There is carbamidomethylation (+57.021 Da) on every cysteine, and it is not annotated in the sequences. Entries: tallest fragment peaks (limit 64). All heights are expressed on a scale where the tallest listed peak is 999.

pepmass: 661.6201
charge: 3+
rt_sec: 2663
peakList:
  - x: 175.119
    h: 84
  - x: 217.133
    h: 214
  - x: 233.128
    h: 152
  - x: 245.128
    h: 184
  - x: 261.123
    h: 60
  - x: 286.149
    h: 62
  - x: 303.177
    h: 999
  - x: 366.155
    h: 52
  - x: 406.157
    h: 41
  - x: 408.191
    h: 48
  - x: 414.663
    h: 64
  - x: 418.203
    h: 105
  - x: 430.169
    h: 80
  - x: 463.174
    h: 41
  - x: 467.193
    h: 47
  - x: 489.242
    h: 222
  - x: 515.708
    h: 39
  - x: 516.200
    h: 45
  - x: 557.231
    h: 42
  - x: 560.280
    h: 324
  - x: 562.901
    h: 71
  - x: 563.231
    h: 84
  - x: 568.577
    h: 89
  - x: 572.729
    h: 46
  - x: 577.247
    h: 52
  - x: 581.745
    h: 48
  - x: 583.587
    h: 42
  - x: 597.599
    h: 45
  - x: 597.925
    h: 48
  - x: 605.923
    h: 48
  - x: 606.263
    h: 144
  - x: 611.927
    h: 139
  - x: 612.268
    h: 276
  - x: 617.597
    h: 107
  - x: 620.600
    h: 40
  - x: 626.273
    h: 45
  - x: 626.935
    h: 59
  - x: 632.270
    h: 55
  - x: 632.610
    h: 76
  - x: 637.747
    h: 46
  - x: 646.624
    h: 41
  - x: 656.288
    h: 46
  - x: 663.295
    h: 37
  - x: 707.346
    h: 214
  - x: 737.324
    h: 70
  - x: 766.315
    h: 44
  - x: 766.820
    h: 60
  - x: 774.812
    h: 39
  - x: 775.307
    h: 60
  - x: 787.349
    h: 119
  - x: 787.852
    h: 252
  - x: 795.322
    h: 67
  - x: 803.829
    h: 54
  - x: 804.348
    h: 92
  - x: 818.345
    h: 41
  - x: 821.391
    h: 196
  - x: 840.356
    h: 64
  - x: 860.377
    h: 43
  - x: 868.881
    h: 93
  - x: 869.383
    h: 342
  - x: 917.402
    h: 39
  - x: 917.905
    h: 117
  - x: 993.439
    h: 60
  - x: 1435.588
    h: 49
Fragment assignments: nothing assigned
Putative peptide: none found
Measured neutral mass: 1981.838 Da

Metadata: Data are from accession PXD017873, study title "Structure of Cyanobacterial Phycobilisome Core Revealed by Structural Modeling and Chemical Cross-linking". This sample is of Synechocystis sp. PCC 6803 substr. GT-S origin. Experimental condition: treatment: BS3 chemical cross-linking. Digestion enzyme: trypsin. The peptides were measured on Q Exactive HF.